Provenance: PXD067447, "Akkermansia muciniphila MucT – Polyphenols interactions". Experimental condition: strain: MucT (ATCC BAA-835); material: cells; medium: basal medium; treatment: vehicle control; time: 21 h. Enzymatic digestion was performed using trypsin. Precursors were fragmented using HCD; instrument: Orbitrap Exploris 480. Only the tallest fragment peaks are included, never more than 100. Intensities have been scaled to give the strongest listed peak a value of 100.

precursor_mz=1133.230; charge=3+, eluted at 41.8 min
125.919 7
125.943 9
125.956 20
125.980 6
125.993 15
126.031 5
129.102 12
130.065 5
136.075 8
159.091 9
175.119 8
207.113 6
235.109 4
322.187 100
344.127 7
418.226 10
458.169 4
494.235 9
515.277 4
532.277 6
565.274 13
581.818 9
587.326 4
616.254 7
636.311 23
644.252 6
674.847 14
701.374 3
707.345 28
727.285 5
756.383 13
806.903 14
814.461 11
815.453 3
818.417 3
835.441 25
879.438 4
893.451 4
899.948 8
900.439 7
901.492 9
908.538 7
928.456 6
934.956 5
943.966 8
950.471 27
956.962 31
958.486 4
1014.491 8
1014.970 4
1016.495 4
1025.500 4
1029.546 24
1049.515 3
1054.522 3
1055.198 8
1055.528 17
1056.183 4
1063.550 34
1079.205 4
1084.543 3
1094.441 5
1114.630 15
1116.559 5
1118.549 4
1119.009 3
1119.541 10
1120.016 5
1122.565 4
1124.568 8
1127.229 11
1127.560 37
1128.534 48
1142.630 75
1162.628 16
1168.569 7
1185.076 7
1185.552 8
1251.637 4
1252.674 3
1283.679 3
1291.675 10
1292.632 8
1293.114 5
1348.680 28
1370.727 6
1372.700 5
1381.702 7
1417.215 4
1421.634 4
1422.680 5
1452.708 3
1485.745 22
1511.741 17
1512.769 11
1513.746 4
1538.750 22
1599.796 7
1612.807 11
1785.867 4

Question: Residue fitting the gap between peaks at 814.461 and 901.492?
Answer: The gap equals 87.031 and corresponds to serine (S), which has a residue mass of 87.032.

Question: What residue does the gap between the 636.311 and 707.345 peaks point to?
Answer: Gap 71.034: alanine (A), residue mass 71.037.

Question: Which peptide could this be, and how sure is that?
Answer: {"YAPVRNLSQLPMDGGWTYGEVLDKAAAGDFR": 0.99}

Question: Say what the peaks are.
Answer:
136.075	immonium Y
159.091	immonium W
175.119	y1
207.113	a2
235.109	b2
322.187	y2
344.127	internal PMD
418.226	y8^2
458.169	internal PMDGG
494.235	y4
515.277	b9^2
532.277	y10^2
565.274	y5
581.818	y11^2
587.326	b5
636.311	y6
644.252	internal PMDGGW
674.847	y13^2
701.374	b6
707.345	y7
756.383	y14^2
806.903	y15^2
814.461	b7
818.417	y8-NH3
835.441	y8
893.451	b16^2
899.948	y16^2
901.492	b8
928.456	y17^2
934.956	b17-H2O^2
943.966	b17^2
950.471	y9
956.962	y18^2
1014.491	y19^2
1016.495	b18-H2O^2
1025.500	b18^2
1029.546	b9
1055.198	y29^3
1055.528	y29^3 13C
1063.550	y10
1118.549	b20^2
1120.016	y21-NH3^2
1127.229	p-H2O^3
1127.560	p-NH3^3
1128.534	y21^2
1142.630	b10
1162.628	y11
1185.076	y22^2
1291.675	y12
1292.632	y24^2
1348.680	y13
1370.727	b12
1372.700	b25-H2O^2
1381.702	b25^2
1417.215	b26^2
1452.708	b27^2
1485.745	b13
1511.741	y14
1538.750	b29^2
1599.796	b15
1612.807	y15
1785.867	b16